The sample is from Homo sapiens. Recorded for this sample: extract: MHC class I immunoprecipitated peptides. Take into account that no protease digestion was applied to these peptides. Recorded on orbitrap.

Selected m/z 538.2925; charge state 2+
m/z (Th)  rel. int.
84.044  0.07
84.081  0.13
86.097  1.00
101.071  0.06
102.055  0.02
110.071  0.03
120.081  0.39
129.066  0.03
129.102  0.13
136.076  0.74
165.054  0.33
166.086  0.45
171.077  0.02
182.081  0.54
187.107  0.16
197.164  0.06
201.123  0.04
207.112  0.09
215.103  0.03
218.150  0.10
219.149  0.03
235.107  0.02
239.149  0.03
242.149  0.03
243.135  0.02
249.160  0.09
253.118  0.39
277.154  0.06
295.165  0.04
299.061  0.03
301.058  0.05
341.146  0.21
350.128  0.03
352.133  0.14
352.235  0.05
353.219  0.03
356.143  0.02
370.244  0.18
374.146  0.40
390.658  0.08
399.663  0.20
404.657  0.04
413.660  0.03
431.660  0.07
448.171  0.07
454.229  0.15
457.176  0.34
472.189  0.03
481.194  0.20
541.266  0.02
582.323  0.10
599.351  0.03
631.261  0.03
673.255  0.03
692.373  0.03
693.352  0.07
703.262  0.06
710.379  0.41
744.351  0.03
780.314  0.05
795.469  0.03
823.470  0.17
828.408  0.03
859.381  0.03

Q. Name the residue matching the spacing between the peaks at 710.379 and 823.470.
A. Gap: 113.091 | Match: leucine or isoleucine (L/I) | Residue mass: 113.084

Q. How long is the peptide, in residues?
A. Number of residues: 9.

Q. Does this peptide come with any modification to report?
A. No.

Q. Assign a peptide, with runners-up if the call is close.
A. KQLPDQISF (confident, 99%)

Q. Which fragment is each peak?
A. 84.044 = imm. Q-NH3; 84.081 = imm. K-NH3; 86.097 = imm. L/I; 101.071 = imm. Q; 120.081 = imm. F; 166.086 = y1; 235.107 = y2-H2O; 239.149 = b2-H2O; 253.118 = y2; 341.146 = PDQ internal; 352.235 = b3-H2O; 353.219 = b3-NH3; 370.244 = b3; 454.229 = QLPD internal; 582.323 = b5; 692.373 = b6-H2O; 693.352 = b6-NH3; 710.379 = b6; 795.469 = a7; 823.470 = b7

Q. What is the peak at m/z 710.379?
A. The ion b6 accounts for m/z 710.379: the first 6 residues (KQLPDQ), charge 1+.